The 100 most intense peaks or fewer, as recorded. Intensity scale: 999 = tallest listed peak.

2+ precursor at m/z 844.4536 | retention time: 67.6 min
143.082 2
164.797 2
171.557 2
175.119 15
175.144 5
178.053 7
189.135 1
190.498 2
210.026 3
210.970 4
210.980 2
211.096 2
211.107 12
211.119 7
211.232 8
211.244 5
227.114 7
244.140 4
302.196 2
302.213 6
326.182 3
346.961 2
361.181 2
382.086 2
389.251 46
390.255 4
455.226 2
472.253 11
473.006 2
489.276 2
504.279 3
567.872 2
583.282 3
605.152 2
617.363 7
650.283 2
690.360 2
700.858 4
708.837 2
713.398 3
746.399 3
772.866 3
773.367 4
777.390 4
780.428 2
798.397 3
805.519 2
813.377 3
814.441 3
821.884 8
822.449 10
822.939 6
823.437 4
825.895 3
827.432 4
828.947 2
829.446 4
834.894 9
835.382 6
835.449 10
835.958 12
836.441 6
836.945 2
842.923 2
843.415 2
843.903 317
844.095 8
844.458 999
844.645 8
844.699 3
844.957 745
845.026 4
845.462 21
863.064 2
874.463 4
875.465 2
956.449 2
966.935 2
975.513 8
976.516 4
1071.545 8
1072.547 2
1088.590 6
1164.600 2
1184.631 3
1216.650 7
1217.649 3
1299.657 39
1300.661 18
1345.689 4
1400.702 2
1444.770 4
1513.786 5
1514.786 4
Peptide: SRVEQLTQELDTLR, probability 0.99
Molecular formula: C70H122N22O26; Mass error: +1.5 ppm; Explained intensity: 79%; Protein match: CCAAT/enhancer-binding protein epsilon (CEBPE, Q15744); Protein's organism: Homo sapiens
Ions assigned:
y1: 175.12
b2-NH3: 227.11
b2: 244.14
b3-NH3: 326.18
y3: 389.25
y3 isotope: 390.26
b4-NH3: 455.23
b4: 472.25
y4: 504.28
b5-NH3: 583.28
y5: 617.36
b12^2: 700.86
b6: 713.40
y6: 746.40
b7: 814.44
precursor-H2O^2: 835.45
precursor-H2O^2 isotope: 835.96
precursor^2: 844.46
precursor^2 isotope: 844.96
precursor^2 2nd isotope: 845.46
y7: 874.46
y7 isotope: 875.47
y8: 975.51
y8 isotope: 976.52
b9: 1071.55
b9 isotope: 1072.55
y9: 1088.59
b10: 1184.63
y10: 1216.65
y10 isotope: 1217.65
b11: 1299.66
b11 isotope: 1300.66
y11: 1345.69
b12: 1400.70
y12: 1444.77
b13: 1513.79
b13 isotope: 1514.79

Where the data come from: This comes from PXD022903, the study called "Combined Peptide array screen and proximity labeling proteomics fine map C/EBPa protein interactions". Sample organism: Homo sapiens. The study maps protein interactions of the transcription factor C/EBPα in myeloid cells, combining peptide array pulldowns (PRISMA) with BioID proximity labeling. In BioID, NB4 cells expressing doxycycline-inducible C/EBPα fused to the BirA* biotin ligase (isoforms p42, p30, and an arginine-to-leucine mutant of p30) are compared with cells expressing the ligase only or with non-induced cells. Recorded for this sample: strain: NB4; material: cells; extract: neutravidin pulldown of biotinylated proteins; method: BioID, label-free DDA, Q Exactive HF-X. Digestion protease: trypsin. The fragmentation method was HCD.